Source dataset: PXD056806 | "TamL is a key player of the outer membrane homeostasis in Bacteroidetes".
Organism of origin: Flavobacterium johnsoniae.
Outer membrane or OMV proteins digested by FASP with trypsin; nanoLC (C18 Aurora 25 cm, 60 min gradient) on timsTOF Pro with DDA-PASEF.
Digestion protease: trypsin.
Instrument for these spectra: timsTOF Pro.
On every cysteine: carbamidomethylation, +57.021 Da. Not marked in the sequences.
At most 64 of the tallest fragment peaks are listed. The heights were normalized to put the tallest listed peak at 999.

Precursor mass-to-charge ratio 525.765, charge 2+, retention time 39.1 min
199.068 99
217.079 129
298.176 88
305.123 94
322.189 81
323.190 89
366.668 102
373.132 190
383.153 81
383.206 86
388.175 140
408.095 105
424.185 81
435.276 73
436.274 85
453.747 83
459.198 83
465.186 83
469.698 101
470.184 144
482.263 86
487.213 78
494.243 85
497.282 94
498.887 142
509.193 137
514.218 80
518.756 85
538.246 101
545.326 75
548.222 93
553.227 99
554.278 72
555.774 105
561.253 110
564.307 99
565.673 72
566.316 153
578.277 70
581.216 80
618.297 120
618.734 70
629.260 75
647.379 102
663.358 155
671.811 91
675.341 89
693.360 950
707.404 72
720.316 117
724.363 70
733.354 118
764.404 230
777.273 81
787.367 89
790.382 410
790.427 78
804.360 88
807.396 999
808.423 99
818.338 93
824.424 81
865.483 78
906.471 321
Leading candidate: GSVNEEIFR 0.99
PTMs: none | Formula: C45H71N13O16 | Calculated mass: 1049.5142 Da | Explained intensity: 38% | Neutral mass: 1049.515 Da | Stretches of unproven order: G1-S2, F8-R9
Assigned peaks:
y(2)	322.19
y(3)	435.28
b(5)-17	470.18
b(5)	487.21
y(4)	564.31
y(5)-18	675.34
y(5)	693.36
y(6)-17	790.38
y(6)	807.40
y(7)	906.47